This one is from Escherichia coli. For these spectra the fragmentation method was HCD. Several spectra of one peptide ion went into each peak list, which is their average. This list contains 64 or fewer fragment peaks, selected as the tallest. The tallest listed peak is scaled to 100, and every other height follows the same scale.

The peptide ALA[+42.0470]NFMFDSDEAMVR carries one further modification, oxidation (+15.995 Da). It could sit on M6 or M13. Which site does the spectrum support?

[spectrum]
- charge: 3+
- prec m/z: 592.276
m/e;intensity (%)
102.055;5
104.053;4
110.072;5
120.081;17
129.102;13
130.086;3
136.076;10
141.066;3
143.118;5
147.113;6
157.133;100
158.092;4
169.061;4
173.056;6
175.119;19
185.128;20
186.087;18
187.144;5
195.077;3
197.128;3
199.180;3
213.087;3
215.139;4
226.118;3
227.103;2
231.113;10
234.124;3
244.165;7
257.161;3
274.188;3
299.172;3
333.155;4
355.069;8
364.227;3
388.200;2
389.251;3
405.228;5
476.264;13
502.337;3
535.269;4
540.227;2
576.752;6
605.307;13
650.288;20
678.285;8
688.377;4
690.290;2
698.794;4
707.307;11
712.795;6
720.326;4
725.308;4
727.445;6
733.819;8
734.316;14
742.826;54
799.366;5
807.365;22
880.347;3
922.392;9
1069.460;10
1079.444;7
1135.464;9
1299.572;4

Checked against y4+ at 476.264, y5+ at 605.307 and y7+ at 807.365: M6 fits, no fit for M13. M6 is the site: ALA[+42.0470]NFM[+15.9949]FDSDEAMVR.

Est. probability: 99%
Annotated peaks:
y1+: 175.12
y2+: 274.19
y3+: 405.23
y4+: 476.26
y5+: 605.31
y7+: 807.37
y8+: 922.39
y9+: 1069.46
b2+: 185.13
y1-NH3+: 158.09
y2-NH3+: 257.16
y3-NH3+: 388.20
y11-CH4SO+: 1299.57
a2+: 157.13
MV internal: 231.11
imm(E): 102.06
imm(M): 104.05
imm(F): 120.08